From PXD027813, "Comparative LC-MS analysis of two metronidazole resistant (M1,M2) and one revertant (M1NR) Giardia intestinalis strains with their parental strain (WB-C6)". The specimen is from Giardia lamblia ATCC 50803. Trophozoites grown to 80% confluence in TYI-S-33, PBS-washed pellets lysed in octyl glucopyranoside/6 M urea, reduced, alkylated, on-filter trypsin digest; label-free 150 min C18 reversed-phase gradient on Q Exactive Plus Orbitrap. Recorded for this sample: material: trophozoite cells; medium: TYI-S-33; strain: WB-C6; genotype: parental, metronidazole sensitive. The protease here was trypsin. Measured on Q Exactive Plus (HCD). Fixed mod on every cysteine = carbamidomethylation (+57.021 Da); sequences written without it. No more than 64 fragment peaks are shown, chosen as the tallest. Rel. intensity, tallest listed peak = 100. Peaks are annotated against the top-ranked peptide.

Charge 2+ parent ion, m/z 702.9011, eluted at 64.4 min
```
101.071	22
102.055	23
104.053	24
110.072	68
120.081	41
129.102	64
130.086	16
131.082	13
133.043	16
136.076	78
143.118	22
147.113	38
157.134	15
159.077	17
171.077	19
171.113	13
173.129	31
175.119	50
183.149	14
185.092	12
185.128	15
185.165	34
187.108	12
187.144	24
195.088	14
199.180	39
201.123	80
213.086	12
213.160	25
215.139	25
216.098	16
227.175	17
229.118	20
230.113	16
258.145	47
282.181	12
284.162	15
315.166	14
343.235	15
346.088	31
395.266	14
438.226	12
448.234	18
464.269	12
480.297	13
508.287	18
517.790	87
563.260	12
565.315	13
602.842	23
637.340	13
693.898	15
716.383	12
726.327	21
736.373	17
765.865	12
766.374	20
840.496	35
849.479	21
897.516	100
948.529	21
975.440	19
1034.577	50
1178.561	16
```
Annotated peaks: immonium E = 102.055; immonium H = 110.072; a2 = 173.129; y1 = 175.119; b2 = 201.123; b3 = 258.145; b5 = 508.287; y9++ = 517.790; b6 = 565.315; y11++ = 602.842; prec-H2O++ = 693.898; y7 = 840.496; y8 = 897.516; y9 = 1034.577
Plausible peptides:
* SIGIHGPVELLNR 0.99
PTMs: none | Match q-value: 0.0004 | Observed mass: 1403.788 Da